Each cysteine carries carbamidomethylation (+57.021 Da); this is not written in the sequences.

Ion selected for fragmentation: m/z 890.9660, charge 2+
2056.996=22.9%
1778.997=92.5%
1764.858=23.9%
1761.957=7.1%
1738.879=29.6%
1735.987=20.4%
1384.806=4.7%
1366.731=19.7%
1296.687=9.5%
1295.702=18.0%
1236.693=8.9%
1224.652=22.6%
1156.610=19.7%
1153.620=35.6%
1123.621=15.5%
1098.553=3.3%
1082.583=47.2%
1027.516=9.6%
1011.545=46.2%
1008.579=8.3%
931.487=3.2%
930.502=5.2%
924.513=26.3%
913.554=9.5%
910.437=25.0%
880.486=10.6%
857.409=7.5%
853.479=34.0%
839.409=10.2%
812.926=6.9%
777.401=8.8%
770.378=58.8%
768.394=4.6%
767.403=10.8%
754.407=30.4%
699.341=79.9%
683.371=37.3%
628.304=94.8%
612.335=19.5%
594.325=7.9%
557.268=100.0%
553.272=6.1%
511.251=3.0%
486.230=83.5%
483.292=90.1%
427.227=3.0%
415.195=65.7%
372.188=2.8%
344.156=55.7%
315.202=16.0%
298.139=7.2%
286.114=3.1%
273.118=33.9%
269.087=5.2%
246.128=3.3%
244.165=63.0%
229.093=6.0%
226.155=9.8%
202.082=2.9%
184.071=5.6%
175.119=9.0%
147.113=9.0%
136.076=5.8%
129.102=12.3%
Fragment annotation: 557.268 -> b7 | 628.304 -> b8 | 483.292 -> y5 | 486.230 -> b6 | 699.341 -> b9 | 415.195 -> b5 | 244.165 -> y2 | 770.378 -> b10 | 344.156 -> b4 | 1082.583 -> y12 | 1011.545 -> y11 | 683.371 -> y7 | 1153.620 -> y13 | 853.479 -> y9 | 273.118 -> b3 | 754.407 -> y8 | 924.513 -> y10 | 910.437 -> b12-H2O | 1224.652 -> y14 | 1366.731 -> y16 | 612.335 -> y6 | 1295.702 -> y15 | 315.202 -> y3 | 129.102 -> y1-H2O | 226.155 -> y2-H2O | 1027.516 -> b13 | 147.113 -> y1 | 594.325 -> y6-H2O | 857.409 -> b11 | 298.139 -> int. AEP | 184.071 -> b2-H2O | 1098.553 -> b14 | 202.082 -> b2
Best hit: [Carbamyl]-SAAAAAAAAASAVAAEPAAPK (confidence 90%)
Theoretical neutral mass: 1779.9115 Da | Precursor error: +3.3 ppm | Explained intensity: 76% | Bonds covered: 18 of 20 | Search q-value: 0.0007 | Source protein: Small ribosomal subunit protein uS5 (NEMVEDRAFT_v1g178799, A7RJJ7) | Precursor neutral mass: 1779.917 Da

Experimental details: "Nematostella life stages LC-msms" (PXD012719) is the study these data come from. Species: Nematostella vectensis. The study compares proteomes, especially toxin abundances, across life stages of the sea anemone Nematostella vectensis. Unfertilized eggs (4 replicates) were re-run separately from other stages to avoid carry-over of abundant adult toxins, and one adult female sample was re-run for comparability with the earlier dataset. The protease here was trypsin. MS instrument: Q Exactive. Multiply charged fragments may be listed at their singly charged m/z, since the data were charge-deconvoluted.